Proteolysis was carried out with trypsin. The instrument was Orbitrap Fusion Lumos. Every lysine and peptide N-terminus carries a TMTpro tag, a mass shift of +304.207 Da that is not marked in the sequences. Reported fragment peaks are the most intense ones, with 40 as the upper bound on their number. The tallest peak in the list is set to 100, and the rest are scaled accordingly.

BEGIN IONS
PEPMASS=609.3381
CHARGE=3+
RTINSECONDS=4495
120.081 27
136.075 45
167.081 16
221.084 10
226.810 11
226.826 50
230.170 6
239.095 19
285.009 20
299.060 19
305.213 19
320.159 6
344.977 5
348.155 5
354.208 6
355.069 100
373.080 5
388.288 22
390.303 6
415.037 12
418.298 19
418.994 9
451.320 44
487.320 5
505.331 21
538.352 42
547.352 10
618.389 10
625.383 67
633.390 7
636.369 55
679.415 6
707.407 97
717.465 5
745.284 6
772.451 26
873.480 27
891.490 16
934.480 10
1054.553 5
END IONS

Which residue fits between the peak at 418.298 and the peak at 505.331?
The two peaks differ by 87.033; this matches serine (S), residue mass 87.032.

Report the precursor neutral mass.
A neutral mass of 1824.992 Da follows from (m/z − 1.00728) × 3.

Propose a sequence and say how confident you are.
LSMAPSYFSSK, probability 99%

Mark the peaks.
451.320 → y_1
538.352 → y_2
625.383 → y_3
772.451 → y_4
418.298 → b_1
505.331 → b_2
636.369 → b_3
707.407 → b_4
891.490 → b_6
1054.553 → b_7
487.320 → b_2-H2O
873.480 → b_6-H2O
390.303 → a_1
679.415 → a_4
348.155 → internal-PSY
120.081 → imm. F
136.075 → imm. Y
305.213 → tag ion

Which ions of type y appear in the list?
y1, y2, y3 and y4.